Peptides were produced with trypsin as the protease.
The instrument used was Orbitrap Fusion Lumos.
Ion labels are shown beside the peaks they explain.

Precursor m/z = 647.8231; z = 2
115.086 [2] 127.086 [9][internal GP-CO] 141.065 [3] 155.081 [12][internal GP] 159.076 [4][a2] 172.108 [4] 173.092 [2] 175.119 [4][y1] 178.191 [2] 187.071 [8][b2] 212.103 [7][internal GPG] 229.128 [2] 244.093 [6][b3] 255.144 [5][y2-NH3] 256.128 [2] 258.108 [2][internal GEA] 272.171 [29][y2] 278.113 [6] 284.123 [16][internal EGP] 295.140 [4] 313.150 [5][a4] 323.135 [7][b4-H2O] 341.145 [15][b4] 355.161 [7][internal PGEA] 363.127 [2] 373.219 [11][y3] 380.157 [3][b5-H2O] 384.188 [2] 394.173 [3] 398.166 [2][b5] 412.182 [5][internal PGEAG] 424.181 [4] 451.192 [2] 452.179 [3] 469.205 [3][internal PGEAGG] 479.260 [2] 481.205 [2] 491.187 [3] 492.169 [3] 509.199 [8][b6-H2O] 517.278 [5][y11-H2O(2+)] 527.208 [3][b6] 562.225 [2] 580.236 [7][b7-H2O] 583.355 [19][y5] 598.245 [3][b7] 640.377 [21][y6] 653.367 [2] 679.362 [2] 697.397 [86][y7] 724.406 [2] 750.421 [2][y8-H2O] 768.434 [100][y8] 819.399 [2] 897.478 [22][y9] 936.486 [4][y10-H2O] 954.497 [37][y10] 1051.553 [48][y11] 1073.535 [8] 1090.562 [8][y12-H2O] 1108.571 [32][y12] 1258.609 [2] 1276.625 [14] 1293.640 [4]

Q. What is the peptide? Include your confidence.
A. GEGPGEAGGPLTPR
Certainty: 99%
Close rivals: none found

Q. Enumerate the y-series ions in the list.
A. y1, y2, y3, y5, y6, y7, y8, y9, y10, y11 and y12.

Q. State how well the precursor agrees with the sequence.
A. The theoretical m/z is 647.8229, which gives an error of +0.2 ppm.

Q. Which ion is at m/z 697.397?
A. m/z 697.397 corresponds to y7, i.e. the last 7 residues (GGPLTPR), charge 1+.

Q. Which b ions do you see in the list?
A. b2, b3, b4, b5, b6 and b7.